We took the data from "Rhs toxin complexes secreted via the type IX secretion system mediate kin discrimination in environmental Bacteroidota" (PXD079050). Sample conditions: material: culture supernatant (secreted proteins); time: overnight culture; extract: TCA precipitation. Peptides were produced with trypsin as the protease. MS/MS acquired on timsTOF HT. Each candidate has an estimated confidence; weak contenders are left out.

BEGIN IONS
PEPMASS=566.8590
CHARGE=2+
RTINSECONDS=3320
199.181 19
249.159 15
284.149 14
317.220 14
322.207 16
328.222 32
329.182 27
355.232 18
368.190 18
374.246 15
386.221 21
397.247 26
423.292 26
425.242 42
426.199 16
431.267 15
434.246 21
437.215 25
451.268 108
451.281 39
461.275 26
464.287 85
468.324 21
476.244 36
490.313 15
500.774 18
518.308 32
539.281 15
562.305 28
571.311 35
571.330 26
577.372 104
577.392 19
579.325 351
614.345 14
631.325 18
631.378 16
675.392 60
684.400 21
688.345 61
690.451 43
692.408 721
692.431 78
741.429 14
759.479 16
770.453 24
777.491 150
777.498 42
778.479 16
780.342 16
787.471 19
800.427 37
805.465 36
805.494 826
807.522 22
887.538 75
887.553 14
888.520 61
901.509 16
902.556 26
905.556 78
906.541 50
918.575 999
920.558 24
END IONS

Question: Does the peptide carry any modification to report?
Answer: None to report.

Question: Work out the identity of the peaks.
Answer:
mz,ion
451.268,y3
579.325,y4
692.408,y5
805.494,y6
918.575,y7
328.222,b3
562.305,y4-NH3
451.281,y7-NH3++
423.292,b4-H2O
355.232,LLQ internal

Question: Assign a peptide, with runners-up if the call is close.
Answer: TIILLQYIR 99%